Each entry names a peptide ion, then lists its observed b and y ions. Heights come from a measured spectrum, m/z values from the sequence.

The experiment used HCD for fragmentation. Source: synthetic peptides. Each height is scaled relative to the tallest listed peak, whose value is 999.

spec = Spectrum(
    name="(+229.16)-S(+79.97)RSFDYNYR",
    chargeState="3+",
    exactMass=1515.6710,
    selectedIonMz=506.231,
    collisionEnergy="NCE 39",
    peaks=[
    (175.12, 529, "y(1)"),
    (277.14, 30, "b(2)^2"),
    (338.18, 230, "y(2)"),
    (451.70, 120, "b(5)^2"),
    (452.23, 330, "y(3)"),
    (590.26, 40, "b(7)^2"),
    (615.29, 999, "y(4)"),
    (640.30, 110, "b(3)"),
    (730.32, 410, "y(5)"),
    (877.38, 130, "y(6)"),
    (964.42, 150, "y(7)")
]
)

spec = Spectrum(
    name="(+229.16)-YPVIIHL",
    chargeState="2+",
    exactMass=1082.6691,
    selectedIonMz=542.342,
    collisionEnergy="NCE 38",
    peaks=[
    (269.16, 529, "y(2)"),
    (382.24, 50, "y(3)"),
    (393.23, 420, "b(1)"),
    (476.79, 30, "b(6)^2"),
    (490.29, 50, "b(2)"),
    (589.35, 639, "b(3)"),
    (691.45, 20, "y(6)"),
    (702.44, 999, "b(4)"),
    (815.52, 370, "b(5)")
]
)

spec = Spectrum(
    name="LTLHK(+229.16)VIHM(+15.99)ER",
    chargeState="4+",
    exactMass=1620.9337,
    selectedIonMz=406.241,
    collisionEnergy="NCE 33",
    peaks=[
    (175.12, 597, "y(1)"),
    (215.14, 278, "b(2)"),
    (294.63, 180, "y(4)^2"),
    (304.16, 166, "y(2)"),
    (351.17, 55, "y(5)^2"),
    (386.56, 139, "y(7)^3"),
    (400.71, 69, "y(6)^2"),
    (411.77, 166, "b(5)^2"),
    (432.25, 999, "y(8)^3"),
    (451.20, 250, "y(3)"),
    (461.31, 305, "b(6)^2"),
    (469.94, 333, "y(9)^3"),
    (503.62, 333, "y(10)^3"),
    (517.85, 69, "b(7)^2"),
    (579.34, 458, "y(7)^2"),
    (588.26, 597, "y(4)"),
    (647.87, 194, "y(8)^2"),
    (701.34, 236, "y(5)"),
    (800.41, 139, "y(6)")
]
)

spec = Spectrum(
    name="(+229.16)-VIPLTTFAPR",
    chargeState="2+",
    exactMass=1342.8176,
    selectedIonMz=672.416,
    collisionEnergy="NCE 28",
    peaks=[
    (175.12, 40, "y(1)"),
    (272.17, 90, "y(2)"),
    (329.24, 739, "b(1)"),
    (343.21, 30, "y(3)"),
    (442.32, 999, "b(2)"),
    (451.76, 10, "y(8)^2"),
    (490.28, 20, "y(4)"),
    (508.30, 30, "y(9)^2"),
    (591.32, 20, "y(5)"),
    (652.46, 30, "b(4)"),
    (692.37, 20, "y(6)"),
    (805.46, 10, "y(7)"),
    (854.55, 30, "b(6)"),
    (902.51, 509, "y(8)"),
    (1001.62, 40, "b(7)"),
    (1015.59, 210, "y(9)"),
    (1072.66, 110, "b(8)")
]
)

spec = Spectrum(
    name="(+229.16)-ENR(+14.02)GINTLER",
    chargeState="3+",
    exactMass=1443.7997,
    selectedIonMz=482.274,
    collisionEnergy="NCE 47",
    peaks=[
    (175.12, 999, "y(1)"),
    (304.16, 130, "y(2)"),
    (322.19, 60, "b(3)^2"),
    (350.70, 100, "b(4)^2"),
    (359.21, 260, "b(1)"),
    (407.24, 90, "b(5)^2"),
    (417.25, 110, "y(3)"),
    (464.26, 250, "b(6)^2"),
    (473.26, 150, "b(2)"),
    (514.79, 60, "b(7)^2"),
    (518.29, 100, "y(4)"),
    (543.80, 40, "y(9)^2"),
    (571.33, 10, "b(8)^2"),
    (632.34, 160, "y(5)"),
    (635.85, 10, "b(9)^2"),
    (745.42, 40, "y(6)"),
    (802.44, 130, "y(7)"),
    (927.52, 10, "b(6)")
]
)

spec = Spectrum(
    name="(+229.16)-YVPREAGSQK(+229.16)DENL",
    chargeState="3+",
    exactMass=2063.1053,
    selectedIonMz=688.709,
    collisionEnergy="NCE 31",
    peaks=[
    (246.14, 200, "y(2)"),
    (373.23, 500, "b(4)^2"),
    (393.23, 500, "b(1)"),
    (437.75, 600, "b(5)^2"),
    (473.27, 200, "b(6)^2"),
    (492.30, 999, "b(2)"),
    (501.78, 200, "b(7)^2"),
    (545.30, 200, "b(8)^2"),
    (609.33, 100, "b(9)^2"),
    (786.91, 500, "y(12)^2"),
    (836.45, 500, "y(13)^2"),
    (847.47, 200, "y(5)"),
    (975.53, 200, "y(6)"),
    (1119.58, 200, "y(8)"),
    (1190.62, 100, "y(9)")
]
)

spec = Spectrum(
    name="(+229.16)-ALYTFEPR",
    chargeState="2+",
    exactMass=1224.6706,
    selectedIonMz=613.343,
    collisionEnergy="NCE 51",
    peaks=[
    (175.12, 999, "y(1)"),
    (272.17, 849, "y(2)"),
    (301.21, 869, "b(1)"),
    (401.21, 10, "y(3)"),
    (414.29, 729, "b(2)"),
    (548.28, 20, "y(4)"),
    (577.35, 430, "b(3)"),
    (649.33, 10, "y(5)"),
    (678.40, 130, "b(4)")
]
)

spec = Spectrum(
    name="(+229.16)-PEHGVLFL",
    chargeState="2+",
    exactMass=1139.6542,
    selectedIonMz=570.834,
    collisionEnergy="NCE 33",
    peaks=[
    (132.10, 10, "y(1)"),
    (279.17, 180, "y(2)"),
    (325.68, 539, "b(4)^2"),
    (375.21, 999, "b(5)^2"),
    (392.25, 10, "y(3)"),
    (431.75, 699, "b(6)^2"),
    (456.27, 30, "b(2)"),
    (505.29, 80, "b(7)^2"),
    (593.32, 50, "b(3)"),
    (650.35, 110, "b(4)"),
    (749.41, 230, "b(5)"),
    (862.50, 150, "b(6)")
]
)